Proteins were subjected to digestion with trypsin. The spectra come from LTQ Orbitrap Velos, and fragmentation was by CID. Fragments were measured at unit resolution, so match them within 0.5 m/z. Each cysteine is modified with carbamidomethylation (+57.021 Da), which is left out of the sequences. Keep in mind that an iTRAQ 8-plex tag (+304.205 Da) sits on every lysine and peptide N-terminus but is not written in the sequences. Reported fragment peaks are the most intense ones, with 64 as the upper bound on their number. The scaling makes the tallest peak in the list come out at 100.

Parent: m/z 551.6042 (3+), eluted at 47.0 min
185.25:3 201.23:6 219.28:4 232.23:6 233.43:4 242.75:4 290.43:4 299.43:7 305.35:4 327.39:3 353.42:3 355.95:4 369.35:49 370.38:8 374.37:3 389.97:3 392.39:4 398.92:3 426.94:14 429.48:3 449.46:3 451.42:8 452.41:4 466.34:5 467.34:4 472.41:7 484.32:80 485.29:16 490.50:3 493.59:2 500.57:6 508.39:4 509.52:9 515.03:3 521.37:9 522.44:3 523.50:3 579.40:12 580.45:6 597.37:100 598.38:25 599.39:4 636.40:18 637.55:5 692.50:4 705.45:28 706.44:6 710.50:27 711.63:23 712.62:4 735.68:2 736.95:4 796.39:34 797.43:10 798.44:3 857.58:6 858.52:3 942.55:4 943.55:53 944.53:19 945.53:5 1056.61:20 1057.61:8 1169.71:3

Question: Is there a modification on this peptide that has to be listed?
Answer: No reportable modification.

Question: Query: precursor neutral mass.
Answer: Multiplying (m/z − 1.00728) by 3 gives a neutral mass of 1651.791 Da.

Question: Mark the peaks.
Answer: y2 +GR at 232.23; y3 +H at 369.35; y3^2+ at 185.25; y4 +D at 484.32; y4^2+ at 242.75; y5 +L at 597.37; y5^2+ at 299.43; y6 +I at 710.50; y6^2+ at 355.95; y7 +F at 857.58; y7^2+ at 429.48; y8^2+ +C at 509.52; b1 +S at 392.39; b2 +E at 521.37; b3 +D at 636.40; b4 +C at 796.39; b5 +F at 943.55; b5^2+ at 472.41; b6 +I at 1056.61; b7 +L at 1169.71; y4-H2O at 466.34; y5-H2O at 579.40; y6-H2O at 692.50; y3 iso1 at 370.38; y4 iso1 at 485.29; b2 iso1 at 522.44; y5-H2O iso1 at 580.45; y5 iso1 at 598.38; b3 iso1 at 637.55; b4 iso1 at 797.43; y7 iso1 at 858.52; b5 iso1 at 944.53; b6 iso1 at 1057.61

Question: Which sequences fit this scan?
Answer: SEDCFILDHGR (very strong)